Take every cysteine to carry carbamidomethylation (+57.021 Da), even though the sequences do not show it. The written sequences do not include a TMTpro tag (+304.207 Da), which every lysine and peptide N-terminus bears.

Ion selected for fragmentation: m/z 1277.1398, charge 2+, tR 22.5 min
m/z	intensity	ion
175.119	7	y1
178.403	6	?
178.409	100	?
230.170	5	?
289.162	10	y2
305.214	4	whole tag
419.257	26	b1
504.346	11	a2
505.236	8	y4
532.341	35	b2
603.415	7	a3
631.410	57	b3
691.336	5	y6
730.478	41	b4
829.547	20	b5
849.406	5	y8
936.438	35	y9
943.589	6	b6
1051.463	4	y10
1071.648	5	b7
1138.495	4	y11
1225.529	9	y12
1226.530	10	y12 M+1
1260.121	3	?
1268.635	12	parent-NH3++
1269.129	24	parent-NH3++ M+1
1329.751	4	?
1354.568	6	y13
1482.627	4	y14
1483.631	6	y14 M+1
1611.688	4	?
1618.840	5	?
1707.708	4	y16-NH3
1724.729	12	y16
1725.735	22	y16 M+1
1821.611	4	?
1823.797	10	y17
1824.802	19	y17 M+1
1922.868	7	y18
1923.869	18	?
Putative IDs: {"NLVVVNQQESSDSGTSVSENR": "99%"}
Mods: only the fixed ones
Elemental formula: C97[13C]7H174N30[15N]2O42
Intensity explained: 75%
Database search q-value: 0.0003
From protein: E3 ubiquitin-protein ligase Mdm2 (MDM2, Q00987)
Protein positions: 106-126
Taxon: Homo sapiens
Stretches of unproven order: G14-T15, S16-V17, S18-E19

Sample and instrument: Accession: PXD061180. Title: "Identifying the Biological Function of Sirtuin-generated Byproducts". The sample was obtained from Homo sapiens. Experimental condition: strain: HCT116; material: cell lysate; extract: soluble fraction after 48-58 °C heat gradient; multiplexed treatments: water control, O-acetyl-ADP-ribose, ADP-ribose, nicotinamide, NAD, AMP (1 mM each). Protease: trypsin. The peptide ions were fragmented by HCD; the mass spectrometer was Orbitrap Fusion Lumos.